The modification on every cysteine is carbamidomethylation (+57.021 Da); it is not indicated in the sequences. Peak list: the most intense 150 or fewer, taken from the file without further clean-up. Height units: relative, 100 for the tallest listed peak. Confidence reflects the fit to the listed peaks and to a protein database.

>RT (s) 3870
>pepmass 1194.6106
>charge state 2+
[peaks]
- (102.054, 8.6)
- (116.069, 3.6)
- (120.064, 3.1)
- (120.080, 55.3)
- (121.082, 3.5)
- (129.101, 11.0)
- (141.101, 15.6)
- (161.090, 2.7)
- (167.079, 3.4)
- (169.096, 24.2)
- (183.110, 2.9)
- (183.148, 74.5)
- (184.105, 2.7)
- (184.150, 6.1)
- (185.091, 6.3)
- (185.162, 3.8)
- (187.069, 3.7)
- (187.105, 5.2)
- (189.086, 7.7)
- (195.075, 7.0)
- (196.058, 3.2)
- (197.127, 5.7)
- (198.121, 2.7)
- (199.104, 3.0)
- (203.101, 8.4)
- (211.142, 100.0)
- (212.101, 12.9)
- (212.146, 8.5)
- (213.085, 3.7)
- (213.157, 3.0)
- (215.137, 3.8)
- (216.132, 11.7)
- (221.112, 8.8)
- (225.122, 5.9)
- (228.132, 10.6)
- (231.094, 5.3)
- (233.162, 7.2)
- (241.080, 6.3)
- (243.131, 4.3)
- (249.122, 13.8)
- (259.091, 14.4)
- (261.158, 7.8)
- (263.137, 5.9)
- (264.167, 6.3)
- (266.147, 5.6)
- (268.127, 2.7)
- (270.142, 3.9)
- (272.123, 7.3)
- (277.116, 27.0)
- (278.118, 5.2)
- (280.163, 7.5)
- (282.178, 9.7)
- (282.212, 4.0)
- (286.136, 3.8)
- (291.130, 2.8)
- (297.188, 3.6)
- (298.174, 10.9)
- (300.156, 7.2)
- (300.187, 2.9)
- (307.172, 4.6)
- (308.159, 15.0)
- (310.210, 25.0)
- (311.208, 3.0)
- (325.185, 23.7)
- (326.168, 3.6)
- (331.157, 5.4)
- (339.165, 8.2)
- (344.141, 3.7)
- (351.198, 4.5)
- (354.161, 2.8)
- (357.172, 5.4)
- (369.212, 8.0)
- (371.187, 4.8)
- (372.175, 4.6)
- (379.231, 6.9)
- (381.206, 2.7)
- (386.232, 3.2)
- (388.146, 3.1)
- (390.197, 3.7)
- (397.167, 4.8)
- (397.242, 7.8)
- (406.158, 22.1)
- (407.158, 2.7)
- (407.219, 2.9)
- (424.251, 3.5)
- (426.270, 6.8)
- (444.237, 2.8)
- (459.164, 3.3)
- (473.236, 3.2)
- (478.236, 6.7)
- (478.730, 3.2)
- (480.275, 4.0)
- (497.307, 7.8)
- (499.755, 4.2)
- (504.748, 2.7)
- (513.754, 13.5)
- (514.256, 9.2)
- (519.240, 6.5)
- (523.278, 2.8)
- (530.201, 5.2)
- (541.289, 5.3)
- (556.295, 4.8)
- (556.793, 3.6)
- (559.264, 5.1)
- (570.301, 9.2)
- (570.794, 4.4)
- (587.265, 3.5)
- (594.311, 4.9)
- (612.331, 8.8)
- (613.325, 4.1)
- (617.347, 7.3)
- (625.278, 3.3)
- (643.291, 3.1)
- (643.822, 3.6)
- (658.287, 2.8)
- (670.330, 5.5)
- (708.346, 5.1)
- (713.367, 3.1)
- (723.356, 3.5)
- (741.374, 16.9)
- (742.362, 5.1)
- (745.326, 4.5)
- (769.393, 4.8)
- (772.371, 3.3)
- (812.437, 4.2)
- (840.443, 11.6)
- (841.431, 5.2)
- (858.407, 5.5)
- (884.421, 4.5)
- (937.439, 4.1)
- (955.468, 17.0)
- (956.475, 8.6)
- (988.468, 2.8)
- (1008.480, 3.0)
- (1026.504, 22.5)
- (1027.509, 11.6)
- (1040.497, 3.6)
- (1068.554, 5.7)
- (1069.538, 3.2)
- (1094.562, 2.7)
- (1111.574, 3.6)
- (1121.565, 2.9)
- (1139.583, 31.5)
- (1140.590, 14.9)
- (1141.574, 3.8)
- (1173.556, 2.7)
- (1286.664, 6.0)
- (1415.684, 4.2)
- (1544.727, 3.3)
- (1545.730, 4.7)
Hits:
- APLSKDEVDALFEELNPLVSTT - very strong
PTMs: none; Precursor mass error: -1.7 ppm; Neutral mass: 2387.207 Da; Residues whose order the peaks leave open: A1-P2, L15-N16, P17-L18, V19-S20
Fragment ions:
y1 +T 120.064
y2 +T 221.112
y4 +VS 407.219
y6 +PL 617.347
b2 +AP 169.096
b3 +L 282.178
b4 +S 369.212
b5 +K 497.307
b6 +D 612.331
b7 +E 741.374
b8 +V 840.443
b9 +D 955.468
b10 +A 1026.504
b11 +L 1139.583
b11 2+ 570.301
b12 +F 1286.664
b12 2+ 643.822
b13 +E 1415.684
b13 2+ 708.346
b14 +E 1544.727
y1-H2O 102.054
y2-H2O 203.101
y7-H2O 713.367
b3-H2O 264.167
b4-H2O 351.198
b5-NH3 480.275
b6-H2O 594.311
b7-H2O 723.356
b10-H2O 1008.480
b11-H2O 1121.565
a2 141.101
internal PLS-H2O 280.163
internal VDA 286.136
internal PLS 298.174
internal DAL 300.156
internal LVS 300.187
internal PLV 310.210
internal LNP 325.185
internal SKD 331.157
internal ELN-H2O 339.165
internal DEV 344.141
internal EEL-H2O 354.161
internal ELN 357.172
internal EEL 372.175
internal FEE-H2O 388.146
internal LFE 390.197
internal PLVS 397.242
internal FEE 406.158
internal NPLV 424.251
internal PLSK 426.270
internal LFEE 519.240
F immonium 120.080
F immonium isotope 121.082
internal FEE isotope 407.158
b9 isotope 956.475
b10 isotope 1027.509
b11 isotope 1140.590
b14 isotope 1545.730

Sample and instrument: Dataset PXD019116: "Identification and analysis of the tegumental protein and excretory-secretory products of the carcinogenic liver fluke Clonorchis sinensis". Organisms in this study: Rattus norvegicus and Clonorchis sinensis. Proteome characterisation of adult Clonorchis sinensis liver flukes, a carcinogenic parasite, to find excretory-secretory products, tegument proteins and outer surface proteins. Three fractions were each analysed once: 6-h culture supernatant, sequentially extracted tegument, and surface-biotinylated proteins purified by streptavidin. Protease: trypsin. Acquired on LTQ Orbitrap Elite.